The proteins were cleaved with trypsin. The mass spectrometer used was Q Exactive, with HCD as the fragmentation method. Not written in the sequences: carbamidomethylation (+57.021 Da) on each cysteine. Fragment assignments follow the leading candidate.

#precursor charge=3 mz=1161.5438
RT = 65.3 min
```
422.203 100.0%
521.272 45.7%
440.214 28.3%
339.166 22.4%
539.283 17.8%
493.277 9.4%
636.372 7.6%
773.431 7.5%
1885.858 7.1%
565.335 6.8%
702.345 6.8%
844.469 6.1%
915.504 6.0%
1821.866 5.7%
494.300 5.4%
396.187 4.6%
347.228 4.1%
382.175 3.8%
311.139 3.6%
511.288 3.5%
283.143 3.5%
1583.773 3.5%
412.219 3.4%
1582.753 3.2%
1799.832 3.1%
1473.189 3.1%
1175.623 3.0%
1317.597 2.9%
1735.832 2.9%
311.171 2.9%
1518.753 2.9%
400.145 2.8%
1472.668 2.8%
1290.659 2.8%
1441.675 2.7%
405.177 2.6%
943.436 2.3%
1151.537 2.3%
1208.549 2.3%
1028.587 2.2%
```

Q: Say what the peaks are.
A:
- y3, 347.228
- y4, 494.300
- y5, 565.335
- y6, 636.372
- y7, 773.431
- y8, 844.469
- y9, 915.504
- y10, 1028.587
- y11, 1175.623
- y12, 1290.659
- y14, 1582.753
- y17, 1885.858
- y17++, 943.436
- y22++, 1208.549
- y24++, 1317.597
- y26++, 1472.668
- b3, 339.166
- b4, 440.214
- b5, 539.283
- b6, 702.345
- y14-CH4SO, 1518.753
- y17-CH4SO, 1821.866
- b4-H2O, 422.203
- b5-H2O, 521.272
- a3, 311.171
- a4, 412.219
- a5, 511.288
- YF-CO internal, 283.143
- YF internal, 311.139
- YFA internal, 382.175

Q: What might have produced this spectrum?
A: (-17.03)-QVQTVYFAFDNSTISSEYEDM(+15.99)LAAHAAFLSK (very strong, 99%)

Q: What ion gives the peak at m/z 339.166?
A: Identity of m/z 339.166: b3 - the first 3 residues (QVQ), charge 1+.